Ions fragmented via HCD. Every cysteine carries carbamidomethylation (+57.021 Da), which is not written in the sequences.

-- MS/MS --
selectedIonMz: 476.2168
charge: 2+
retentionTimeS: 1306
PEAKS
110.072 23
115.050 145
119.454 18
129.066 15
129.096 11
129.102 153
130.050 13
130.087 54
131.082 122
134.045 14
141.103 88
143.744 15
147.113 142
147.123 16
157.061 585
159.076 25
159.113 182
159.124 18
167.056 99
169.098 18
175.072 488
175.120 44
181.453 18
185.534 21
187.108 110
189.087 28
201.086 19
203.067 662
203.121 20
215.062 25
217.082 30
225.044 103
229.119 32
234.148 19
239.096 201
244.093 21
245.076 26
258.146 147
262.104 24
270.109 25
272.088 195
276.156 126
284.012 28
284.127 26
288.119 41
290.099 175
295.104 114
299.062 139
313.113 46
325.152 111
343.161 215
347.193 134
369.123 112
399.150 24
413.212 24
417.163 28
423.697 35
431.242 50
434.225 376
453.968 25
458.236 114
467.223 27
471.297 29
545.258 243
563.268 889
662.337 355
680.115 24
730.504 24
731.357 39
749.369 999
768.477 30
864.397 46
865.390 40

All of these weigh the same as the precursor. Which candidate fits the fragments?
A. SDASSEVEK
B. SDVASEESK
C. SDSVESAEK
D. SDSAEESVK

Answer: C (SDSVESAEK).

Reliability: 0.99
Interpreted peaks: y1 (147.113), y2 (276.156), y3 (347.193), y4 (434.225), y5 (563.268), y6 (662.337), y7 (749.369), y8 (864.397), b2 (203.067), b3 (290.099), y1-H2O (129.102), y1-NH3 (130.087), y2-H2O (258.146), y5-H2O (545.258), y7-H2O (731.357), y8-H2O²⁺ (423.697), b3-H2O (272.088), a2 (175.072), a3 (262.104), internal-SA-CO (131.082), internal-SA (159.076), internal-SV-CO (159.113), internal-SV-H2O (169.098), internal-SV (187.108), internal-ES-CO (189.087), internal-AE (201.086), internal-ES (217.082), internal-VE (229.119), internal-ESA-H2O (270.109), internal-ESA (288.119), internal-ESAE (417.163)